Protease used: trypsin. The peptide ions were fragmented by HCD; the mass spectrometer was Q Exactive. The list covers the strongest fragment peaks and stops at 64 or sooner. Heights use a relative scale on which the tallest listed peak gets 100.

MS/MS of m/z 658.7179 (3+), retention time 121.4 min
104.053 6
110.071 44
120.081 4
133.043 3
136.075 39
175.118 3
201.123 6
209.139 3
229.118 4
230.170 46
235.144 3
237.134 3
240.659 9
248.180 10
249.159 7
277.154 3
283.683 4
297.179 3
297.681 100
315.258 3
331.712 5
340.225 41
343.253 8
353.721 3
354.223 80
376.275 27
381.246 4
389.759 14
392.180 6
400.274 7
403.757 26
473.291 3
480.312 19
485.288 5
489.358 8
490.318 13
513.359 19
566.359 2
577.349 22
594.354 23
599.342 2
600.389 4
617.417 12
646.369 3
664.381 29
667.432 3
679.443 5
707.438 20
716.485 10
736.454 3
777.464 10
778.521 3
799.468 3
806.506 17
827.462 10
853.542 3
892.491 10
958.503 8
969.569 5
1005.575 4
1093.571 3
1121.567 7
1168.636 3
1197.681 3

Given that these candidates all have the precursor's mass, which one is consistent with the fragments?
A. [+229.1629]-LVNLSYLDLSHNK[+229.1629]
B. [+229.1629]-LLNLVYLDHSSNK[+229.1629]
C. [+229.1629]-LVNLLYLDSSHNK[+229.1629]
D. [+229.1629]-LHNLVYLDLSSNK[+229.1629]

[+229.1629]-LHNLVYLDLSSNK[+229.1629], candidate D. Ion types: b and y; matched: 3 for A, 5 for B, 3 for C and 21 for D.

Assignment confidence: very high, 99%
Interpreted peaks: 376.275 (y1); 490.318 (y2); 577.349 (y3); 664.381 (y4); 777.464 (y5); 892.491 (y6); 1005.575 (y7); 1168.636 (y8); 343.253 (b1); 480.312 (b2); 240.659 (b2++); 594.354 (b3); 297.681 (b3++); 707.438 (b4); 354.223 (b4++); 806.506 (b5); 403.757 (b5++); 969.569 (b6); 485.288 (b6++); 1197.681 (b8); 599.342 (b8++); 473.291 (y2-NH3); 646.369 (y4-H2O); 315.258 (a1); 566.359 (a3); 679.443 (a4); 201.123 (internal LS); 229.118 (internal LD); 249.159 (internal YL-CO); 277.154 (internal YL); 392.180 (internal YLD); 110.071 (immonium H); 136.075 (immonium Y); 230.170 (intact tag)
Probable second peptide in the scan: [+229.1629]-GLLPGC[+57.0215]MYHVQLK[+229.1629], charge 3, m/z 658.71; its peaks: 400.274 (b2); 489.358 (y2); 513.359 (b3); 617.417 (y3); 667.432 (b5); 716.485 (y4); 827.462 (b6); 853.542 (y5); 958.503 (b7); 1121.567 (b8)